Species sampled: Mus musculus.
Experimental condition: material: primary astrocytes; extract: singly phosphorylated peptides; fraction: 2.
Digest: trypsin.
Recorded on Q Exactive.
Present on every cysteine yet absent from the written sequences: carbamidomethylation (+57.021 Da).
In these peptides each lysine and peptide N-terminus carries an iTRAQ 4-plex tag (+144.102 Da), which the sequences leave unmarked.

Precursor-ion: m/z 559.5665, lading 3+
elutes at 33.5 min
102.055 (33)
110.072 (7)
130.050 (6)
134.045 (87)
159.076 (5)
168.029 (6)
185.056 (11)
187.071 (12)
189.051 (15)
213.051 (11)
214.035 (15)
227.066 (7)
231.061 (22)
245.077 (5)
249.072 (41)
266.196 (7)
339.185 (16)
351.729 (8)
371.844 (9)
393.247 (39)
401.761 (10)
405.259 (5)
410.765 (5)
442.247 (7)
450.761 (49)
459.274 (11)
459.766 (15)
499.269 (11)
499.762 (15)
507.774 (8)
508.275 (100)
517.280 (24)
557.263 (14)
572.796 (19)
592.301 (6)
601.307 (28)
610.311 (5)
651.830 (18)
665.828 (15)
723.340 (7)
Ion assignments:
134.045	y1
249.072	y2
351.729	b3^2+
557.263	b6^2+
231.061	y2-18
393.247	b4-98^2+
450.761	b5-98^2+
508.275	b6-98^2+
572.796	b7-98^2+
601.307	b8-98^2+
665.828	b9-98^2+
723.340	b10-98^2+
159.076	int. EG-28
187.071	int. EG
227.066	int. DE-18
245.077	int. DE
102.055	imm. E
Best match: KRET[+79.9663]DDEGEDD
Certainty: 99%
Precursor error: -2.5 ppm | Explained intensity: 67% | Bonds covered: 4 of 10 | Source protein: Acidic leucine-rich nuclear phosphoprotein 32 family member B (Anp32b, Q9EST5) | Protein positions: 262-272 | Observed mass: 1675.678 Da